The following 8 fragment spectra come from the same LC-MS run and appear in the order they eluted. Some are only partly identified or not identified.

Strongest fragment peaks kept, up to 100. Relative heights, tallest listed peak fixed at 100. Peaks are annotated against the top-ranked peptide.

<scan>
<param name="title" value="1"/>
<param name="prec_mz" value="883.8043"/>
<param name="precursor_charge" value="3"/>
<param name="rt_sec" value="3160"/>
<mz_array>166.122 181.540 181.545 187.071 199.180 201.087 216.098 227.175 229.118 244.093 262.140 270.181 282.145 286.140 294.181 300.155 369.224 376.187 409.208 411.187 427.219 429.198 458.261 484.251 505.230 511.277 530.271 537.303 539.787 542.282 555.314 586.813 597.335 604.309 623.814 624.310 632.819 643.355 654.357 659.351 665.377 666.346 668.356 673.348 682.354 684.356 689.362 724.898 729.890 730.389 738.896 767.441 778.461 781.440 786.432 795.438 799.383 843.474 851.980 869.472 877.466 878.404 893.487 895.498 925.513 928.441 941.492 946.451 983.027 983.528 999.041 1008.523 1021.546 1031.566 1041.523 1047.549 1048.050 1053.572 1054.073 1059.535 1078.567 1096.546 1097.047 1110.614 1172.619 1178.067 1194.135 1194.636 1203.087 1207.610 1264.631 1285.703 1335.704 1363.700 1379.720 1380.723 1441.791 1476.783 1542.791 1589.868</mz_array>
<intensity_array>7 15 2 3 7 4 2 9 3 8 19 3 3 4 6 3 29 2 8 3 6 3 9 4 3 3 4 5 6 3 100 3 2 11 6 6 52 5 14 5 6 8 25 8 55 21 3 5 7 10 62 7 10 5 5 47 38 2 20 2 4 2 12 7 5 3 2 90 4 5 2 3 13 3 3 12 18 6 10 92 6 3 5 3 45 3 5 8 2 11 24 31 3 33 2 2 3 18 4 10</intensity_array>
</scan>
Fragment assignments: nothing assigned
Proposed peptide: no peptide assigned

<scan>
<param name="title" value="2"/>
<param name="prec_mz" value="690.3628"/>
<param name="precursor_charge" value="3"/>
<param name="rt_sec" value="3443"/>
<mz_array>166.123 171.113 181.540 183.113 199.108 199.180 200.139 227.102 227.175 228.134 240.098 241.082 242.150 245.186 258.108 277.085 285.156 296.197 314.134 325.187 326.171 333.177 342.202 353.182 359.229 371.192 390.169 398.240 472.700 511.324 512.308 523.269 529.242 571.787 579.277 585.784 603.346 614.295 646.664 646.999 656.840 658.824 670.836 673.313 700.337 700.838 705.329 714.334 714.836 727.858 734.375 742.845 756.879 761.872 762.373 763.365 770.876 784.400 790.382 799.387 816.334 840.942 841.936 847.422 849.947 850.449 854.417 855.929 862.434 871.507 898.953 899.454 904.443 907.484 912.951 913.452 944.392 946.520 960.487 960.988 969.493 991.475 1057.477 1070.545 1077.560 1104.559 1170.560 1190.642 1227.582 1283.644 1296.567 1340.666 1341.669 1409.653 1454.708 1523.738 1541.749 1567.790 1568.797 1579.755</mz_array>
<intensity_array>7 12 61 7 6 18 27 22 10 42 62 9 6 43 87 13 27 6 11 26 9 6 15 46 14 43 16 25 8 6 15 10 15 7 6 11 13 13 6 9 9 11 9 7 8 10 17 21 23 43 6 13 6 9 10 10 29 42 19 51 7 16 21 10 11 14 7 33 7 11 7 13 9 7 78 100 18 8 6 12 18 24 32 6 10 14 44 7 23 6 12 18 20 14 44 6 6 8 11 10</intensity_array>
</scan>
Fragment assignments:
245.186  y2
359.229  y3
849.947  y15²⁺
258.108  b2
371.192  b3
714.334  b12²⁺
770.876  b13²⁺
799.387  b14²⁺
855.929  b15²⁺
912.951  b16²⁺
969.493  b17²⁺
227.175  y2-H2O
342.202  y3-NH3
512.308  y5-NH3
840.942  y15-H2O²⁺
240.098  b2-H2O
241.082  b2-NH3
353.182  b3-H2O
579.277  b5-H2O
1296.567  b11-H2O
1409.653  b12-H2O
705.329  b12-H2O²⁺
761.872  b13-H2O²⁺
1579.755  b14-H2O
790.382  b14-H2O²⁺
847.422  b15-NH3²⁺
904.443  b16-NH3²⁺
960.487  b17-H2O²⁺
960.988  b17-NH3²⁺
285.156  int GLN
314.134  int PES
398.240  int LGLN
714.836  b12²⁺+i
762.373  b13-H2O²⁺+i
850.449  y15²⁺+i
913.452  b16²⁺+i
Proposed peptide: EQLPESAYMHQLLGLNLL [0.90]
PTMs: none
Molecular formula: C93H149N23O28S
Protein: 26S proteasome non-ATPase regulatory subunit 8 (PSMD8, P48556)

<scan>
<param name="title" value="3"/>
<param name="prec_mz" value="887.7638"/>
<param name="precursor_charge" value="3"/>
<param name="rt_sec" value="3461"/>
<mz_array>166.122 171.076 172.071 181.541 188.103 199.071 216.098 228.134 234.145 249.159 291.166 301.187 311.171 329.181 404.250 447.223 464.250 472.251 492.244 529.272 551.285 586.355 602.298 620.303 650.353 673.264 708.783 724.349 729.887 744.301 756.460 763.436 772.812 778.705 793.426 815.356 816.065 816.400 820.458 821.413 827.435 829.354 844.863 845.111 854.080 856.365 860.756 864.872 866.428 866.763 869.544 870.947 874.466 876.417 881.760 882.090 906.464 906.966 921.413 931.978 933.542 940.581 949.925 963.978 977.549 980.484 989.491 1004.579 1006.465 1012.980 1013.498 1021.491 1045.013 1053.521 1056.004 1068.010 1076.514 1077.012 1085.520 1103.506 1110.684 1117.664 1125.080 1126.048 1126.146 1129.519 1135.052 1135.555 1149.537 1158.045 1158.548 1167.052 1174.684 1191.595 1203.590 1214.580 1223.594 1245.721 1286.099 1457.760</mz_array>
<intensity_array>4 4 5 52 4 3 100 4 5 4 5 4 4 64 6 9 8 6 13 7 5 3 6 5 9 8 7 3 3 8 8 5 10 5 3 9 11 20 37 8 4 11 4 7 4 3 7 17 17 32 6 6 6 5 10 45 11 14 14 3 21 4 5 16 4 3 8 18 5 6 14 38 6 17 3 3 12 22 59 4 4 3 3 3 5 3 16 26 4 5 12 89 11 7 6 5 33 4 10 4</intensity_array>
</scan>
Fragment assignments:
234.145  y2
291.166  y3
404.250  y4
551.285  y5
650.353  y6
763.436  y7
820.458  y8
933.542  y9
1004.579  y10
1117.664  y11
1174.684  y12
1245.721  y13
821.413  y17²⁺
870.947  y18²⁺
906.464  y19²⁺
963.978  y20²⁺
1021.491  y21²⁺
1085.520  y22²⁺
1167.052  y23²⁺
1223.594  y24²⁺
816.065  y24³⁺
854.080  y25³⁺
216.098  b2
329.181  b3
492.244  b4
620.303  b5
586.355  y6-CH4SO
756.460  y8-CH4SO
869.544  y9-CH4SO
940.581  y10-CH4SO
1110.684  y12-CH4SO
874.466  y19-CH4SO²⁺
931.978  y20-CH4SO²⁺
989.491  y21-CH4SO²⁺
1012.980  y21-NH3²⁺
1053.521  y22-CH4SO²⁺
1076.514  y22-H2O²⁺
1077.012  y22-NH3²⁺
1135.052  y23-CH4SO²⁺
1158.045  y23-H2O²⁺
1158.548  y23-NH3²⁺
1191.595  y24-CH4SO²⁺
1214.580  y24-H2O²⁺
199.071  b2-NH3
311.171  b3-H2O
602.298  b5-H2O
1103.506  b10-H2O
188.103  a2
301.187  a3
464.250  a4
866.428  p-CH4SO³⁺
881.760  p-H2O³⁺
882.090  p-NH3³⁺
228.134  int NL
816.400  y24³⁺+i
866.763  p-CH4SO³⁺+i
906.966  y19²⁺+i
1135.555  y23-CH4SO²⁺+i
Proposed peptide: TNLYQDDAVTGEAAGLALGLVM(ox)LGSK with a calcium ion in place of two protons (+37.947 Da); the site is not settled [0.90]
Protein: 26S proteasome non-ATPase regulatory subunit 1 (PSMD1, Q99460)

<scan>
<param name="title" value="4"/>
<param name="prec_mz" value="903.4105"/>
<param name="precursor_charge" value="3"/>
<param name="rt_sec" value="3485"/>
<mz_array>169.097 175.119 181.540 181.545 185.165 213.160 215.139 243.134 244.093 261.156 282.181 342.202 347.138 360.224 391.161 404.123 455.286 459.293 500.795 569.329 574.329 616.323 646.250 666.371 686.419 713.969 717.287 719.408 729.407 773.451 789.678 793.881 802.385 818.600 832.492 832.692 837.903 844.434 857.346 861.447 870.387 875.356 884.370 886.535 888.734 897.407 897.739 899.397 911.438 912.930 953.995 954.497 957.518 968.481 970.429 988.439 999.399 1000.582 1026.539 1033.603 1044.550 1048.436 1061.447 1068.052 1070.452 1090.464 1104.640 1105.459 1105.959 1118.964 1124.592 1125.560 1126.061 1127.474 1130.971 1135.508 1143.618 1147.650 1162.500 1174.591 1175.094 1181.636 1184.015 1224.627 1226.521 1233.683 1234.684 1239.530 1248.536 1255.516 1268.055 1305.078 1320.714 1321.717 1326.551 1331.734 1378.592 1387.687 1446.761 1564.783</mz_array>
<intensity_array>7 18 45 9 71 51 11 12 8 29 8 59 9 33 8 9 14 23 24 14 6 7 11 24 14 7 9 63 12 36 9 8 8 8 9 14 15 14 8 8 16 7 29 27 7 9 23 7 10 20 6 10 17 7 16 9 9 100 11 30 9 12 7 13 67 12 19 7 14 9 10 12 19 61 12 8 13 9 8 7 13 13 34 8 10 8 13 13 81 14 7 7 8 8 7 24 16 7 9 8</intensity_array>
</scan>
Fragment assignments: nothing assigned
Proposed peptide: no reliable match

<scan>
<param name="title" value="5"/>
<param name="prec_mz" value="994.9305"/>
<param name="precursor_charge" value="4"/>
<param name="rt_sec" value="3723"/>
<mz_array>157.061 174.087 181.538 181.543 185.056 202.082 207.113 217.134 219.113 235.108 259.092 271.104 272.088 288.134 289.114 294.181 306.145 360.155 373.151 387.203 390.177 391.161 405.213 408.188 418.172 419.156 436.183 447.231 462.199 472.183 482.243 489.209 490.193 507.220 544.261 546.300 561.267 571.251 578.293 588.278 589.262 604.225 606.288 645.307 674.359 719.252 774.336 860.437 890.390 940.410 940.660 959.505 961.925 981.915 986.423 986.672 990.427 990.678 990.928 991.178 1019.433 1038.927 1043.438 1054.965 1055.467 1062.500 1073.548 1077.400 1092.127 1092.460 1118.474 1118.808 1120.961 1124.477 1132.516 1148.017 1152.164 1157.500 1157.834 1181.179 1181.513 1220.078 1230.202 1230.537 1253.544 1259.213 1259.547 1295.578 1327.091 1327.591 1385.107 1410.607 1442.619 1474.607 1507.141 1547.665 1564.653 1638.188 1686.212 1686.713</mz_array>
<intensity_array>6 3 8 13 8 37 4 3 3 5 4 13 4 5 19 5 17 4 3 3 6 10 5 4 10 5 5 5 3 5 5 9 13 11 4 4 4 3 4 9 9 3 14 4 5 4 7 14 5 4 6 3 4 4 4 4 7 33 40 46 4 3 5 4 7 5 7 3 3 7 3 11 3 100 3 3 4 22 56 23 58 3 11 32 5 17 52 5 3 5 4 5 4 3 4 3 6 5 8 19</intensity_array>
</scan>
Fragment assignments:
294.181  y2
482.243  y4
645.307  y5
890.390  y7
1019.433  y8
1132.516  y9
1295.578  y10
1410.607  y11
1547.665  y12
774.336  y12²⁺
961.925  y15²⁺
1054.965  y16²⁺
1148.017  y18²⁺
1327.091  y21²⁺
1092.127  y26³⁺
1686.212  y27²⁺
1124.477  y27³⁺
1157.500  y28³⁺
1181.179  y29³⁺
1230.202  y30³⁺
1259.213  y31³⁺
202.082  b2
289.114  b3
436.183  b4
507.220  b5
606.288  b6
185.056  b2-NH3
271.104  b3-H2O
272.088  b3-NH3
418.172  b4-H2O
419.156  b4-NH3
489.209  b5-H2O
490.193  b5-NH3
588.278  b6-H2O
589.262  b6-NH3
1092.460  b19-H2O²⁺
174.087  a2
408.188  a4
578.293  a6
990.427  p-H2O⁴⁺
990.678  p-NH3⁴⁺
207.113  int SF-CO
219.113  int FA
235.108  int SF
288.134  int SFA-H2O
306.145  int SFA
360.155  int PFD
405.213  int SFAV
604.225  int PFDED
719.252  int PFDEDD
990.928  p-NH3⁴⁺+i
991.178  p-NH3⁴⁺+2i
1055.467  y16²⁺+i
1157.834  y28³⁺+i
1181.513  y29³⁺+i
1230.537  y30³⁺+i
1259.547  y31³⁺+i
1327.591  y21²⁺+i
1686.713  y27²⁺+i
Proposed peptide: SNSFAVPFDEDDKDDSVWFLDHDYLENMYGMFK [0.99]
PTMs: none
Molecular formula: C180H246N40O59S2
Protein: 26S proteasome non-ATPase regulatory subunit 7 (PSMD7, P51665)

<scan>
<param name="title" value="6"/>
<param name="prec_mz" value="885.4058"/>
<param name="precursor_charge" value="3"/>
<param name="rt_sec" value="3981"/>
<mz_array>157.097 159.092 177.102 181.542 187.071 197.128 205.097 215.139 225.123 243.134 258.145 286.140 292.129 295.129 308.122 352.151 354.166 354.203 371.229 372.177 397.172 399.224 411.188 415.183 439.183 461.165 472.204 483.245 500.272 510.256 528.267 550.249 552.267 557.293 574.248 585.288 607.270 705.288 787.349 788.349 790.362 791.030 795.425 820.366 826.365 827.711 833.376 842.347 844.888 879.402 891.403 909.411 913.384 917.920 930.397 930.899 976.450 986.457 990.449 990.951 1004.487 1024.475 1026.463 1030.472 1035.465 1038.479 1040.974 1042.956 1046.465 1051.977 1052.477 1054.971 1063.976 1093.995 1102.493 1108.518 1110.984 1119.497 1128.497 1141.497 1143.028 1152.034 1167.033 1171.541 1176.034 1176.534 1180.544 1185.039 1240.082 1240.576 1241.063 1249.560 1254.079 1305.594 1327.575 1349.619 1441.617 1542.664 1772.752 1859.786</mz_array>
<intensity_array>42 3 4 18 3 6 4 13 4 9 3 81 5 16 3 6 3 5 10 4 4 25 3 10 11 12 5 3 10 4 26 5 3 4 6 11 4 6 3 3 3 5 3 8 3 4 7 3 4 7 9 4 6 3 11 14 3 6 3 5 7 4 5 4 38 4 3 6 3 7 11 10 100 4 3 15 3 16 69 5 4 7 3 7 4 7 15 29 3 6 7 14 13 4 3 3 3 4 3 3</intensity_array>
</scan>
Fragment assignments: nothing assigned
Proposed peptide: no confident match

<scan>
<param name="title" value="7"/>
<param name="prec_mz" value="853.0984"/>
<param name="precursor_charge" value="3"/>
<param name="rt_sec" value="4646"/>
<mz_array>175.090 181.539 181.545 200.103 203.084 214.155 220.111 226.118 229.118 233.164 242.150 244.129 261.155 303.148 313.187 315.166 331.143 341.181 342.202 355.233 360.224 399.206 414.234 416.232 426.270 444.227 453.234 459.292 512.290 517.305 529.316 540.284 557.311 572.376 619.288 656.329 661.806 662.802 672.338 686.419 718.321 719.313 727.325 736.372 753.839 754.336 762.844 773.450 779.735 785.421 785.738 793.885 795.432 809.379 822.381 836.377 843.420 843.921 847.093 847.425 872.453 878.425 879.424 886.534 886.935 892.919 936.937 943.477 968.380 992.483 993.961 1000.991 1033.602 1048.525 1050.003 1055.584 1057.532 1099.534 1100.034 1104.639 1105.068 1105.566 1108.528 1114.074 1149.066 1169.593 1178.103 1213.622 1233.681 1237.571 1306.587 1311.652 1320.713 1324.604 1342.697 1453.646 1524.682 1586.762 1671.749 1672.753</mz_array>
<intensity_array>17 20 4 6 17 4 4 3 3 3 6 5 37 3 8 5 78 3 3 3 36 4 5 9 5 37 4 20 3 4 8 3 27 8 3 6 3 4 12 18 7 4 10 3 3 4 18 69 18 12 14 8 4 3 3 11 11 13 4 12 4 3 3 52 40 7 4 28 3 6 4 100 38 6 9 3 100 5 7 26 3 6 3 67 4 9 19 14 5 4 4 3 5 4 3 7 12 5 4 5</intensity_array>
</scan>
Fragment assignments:
261.155  y2
360.224  y3
459.292  y4
572.376  y5
686.419  y6
773.450  y7
886.534  y8
1033.602  y9
517.305  y9²⁺
1104.639  y10
1233.681  y11
1320.713  y12
736.372  y13²⁺
1586.762  y14
793.885  y14²⁺
843.420  y15²⁺
886.935  y16²⁺
943.477  y17²⁺
1000.991  y18²⁺
1057.532  y19²⁺
1114.074  y20²⁺
1178.103  y21²⁺
785.738  y21³⁺
1213.622  y22²⁺
203.084  b2
331.143  b3
444.227  b4
557.311  b5
672.338  b6
785.421  b7
872.453  b8
1237.571  b11
1324.604  b12
1453.646  b13
1524.682  b14
1671.749  b15
244.129  y2-NH3
878.425  y16-NH3²⁺
992.483  y18-NH3²⁺
1048.525  y19-H2O²⁺
1105.068  y20-H2O²⁺
1105.566  y20-NH3²⁺
1169.593  y21-NH3²⁺
540.284  b5-NH3
1306.587  b12-H2O
175.090  a2
303.148  a3
416.232  a4
529.316  a5
847.093  p-H2O³⁺
847.425  p-NH3³⁺
200.103  int AQ
214.155  int QL-CO
229.118  int LD
242.150  int QL
313.187  int AQL
315.166  int LSN
342.202  int LLD
355.233  int QLL
414.234  int SNLV
426.270  int AQLL
843.921  y15²⁺+i
1672.753  b15+i
Proposed peptide: MAQLLDLSVDESEAFLSNLVVNK, carrying a sodium ion in place of a proton (+21.982 Da) at an undetermined site [0.90]
Protein: 26S proteasome non-ATPase regulatory subunit 12 (PSMD12, O00232)

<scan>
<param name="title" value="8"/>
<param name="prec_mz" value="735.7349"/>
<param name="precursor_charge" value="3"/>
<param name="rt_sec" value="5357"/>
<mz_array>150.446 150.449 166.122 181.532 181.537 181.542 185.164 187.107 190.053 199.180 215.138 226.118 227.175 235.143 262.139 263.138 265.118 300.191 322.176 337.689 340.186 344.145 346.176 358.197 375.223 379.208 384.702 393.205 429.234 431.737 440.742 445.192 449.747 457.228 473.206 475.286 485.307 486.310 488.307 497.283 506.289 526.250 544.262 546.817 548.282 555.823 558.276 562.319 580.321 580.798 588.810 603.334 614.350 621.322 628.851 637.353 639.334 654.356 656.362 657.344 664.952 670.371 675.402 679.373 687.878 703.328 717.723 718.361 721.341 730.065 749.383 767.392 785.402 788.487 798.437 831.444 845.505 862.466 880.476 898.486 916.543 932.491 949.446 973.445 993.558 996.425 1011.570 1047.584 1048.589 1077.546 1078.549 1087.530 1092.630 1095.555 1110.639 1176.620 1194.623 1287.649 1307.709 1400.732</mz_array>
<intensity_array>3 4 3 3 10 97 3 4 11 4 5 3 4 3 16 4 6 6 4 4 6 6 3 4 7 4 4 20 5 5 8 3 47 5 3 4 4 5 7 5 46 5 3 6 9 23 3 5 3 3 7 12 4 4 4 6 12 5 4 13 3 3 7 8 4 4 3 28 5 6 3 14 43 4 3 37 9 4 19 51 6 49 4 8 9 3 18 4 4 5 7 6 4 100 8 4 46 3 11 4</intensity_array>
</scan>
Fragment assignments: nothing assigned
Proposed peptide: unidentified

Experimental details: Taxon: Homo sapiens. In situ photo-crosslinking (SDA, UV) of HCT116 cells with a tagged proteasome subunit, followed by pull-down and crosslinking mass spectrometry to map proteasome interactions. These runs are size-exclusion fractions of enriched crosslinked peptides from the 26S proteasome, measured with a BoxCar method. Conditions of this sample: treatment: in situ SDA crosslinking with UV; fraction: SEC fraction 5. Proteins were proteolysed with trypsin. For these measurements the instrument was Orbitrap Eclipse.